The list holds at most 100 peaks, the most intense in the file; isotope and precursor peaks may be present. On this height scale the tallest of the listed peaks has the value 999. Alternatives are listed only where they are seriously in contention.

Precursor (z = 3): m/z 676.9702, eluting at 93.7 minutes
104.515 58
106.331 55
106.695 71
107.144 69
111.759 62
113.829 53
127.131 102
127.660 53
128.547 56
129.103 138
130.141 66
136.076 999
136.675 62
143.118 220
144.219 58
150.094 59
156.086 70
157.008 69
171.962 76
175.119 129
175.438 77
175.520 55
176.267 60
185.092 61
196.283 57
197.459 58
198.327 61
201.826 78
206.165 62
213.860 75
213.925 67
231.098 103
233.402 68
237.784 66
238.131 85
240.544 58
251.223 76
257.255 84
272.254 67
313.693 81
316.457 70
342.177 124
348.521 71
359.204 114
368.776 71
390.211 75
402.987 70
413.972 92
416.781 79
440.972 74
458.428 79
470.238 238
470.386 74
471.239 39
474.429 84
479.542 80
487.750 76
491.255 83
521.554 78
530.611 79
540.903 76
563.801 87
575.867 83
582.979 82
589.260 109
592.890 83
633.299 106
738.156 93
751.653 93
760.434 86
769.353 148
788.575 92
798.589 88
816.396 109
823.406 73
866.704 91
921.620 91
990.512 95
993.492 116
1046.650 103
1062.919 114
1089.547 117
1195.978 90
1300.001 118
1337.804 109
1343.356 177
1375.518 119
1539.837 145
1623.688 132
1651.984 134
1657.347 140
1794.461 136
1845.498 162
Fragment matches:
175.119: y1
390.211: y3
491.255: y4
769.353: y6
342.177: b3
470.238: b4
633.299: b5
589.260: y5-NH3
143.118: a1
136.076: Y immonium
471.239: b4 13C
Assignment: [+57.0215]-LGNQYYYATEYDTTNR
How sure: 0.40
Neutral mass: 2027.889 Da

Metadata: The sample under study is from Mytilus galloprovincialis. Conditions of this sample: run type: fraction series; material: hemocytes; tmt mix: 5 control and 5 Vibrio splendidus infected pools; fraction: high pH fraction 2. Proteins were proteolysed with trypsin. Recorded on LTQ Orbitrap Elite.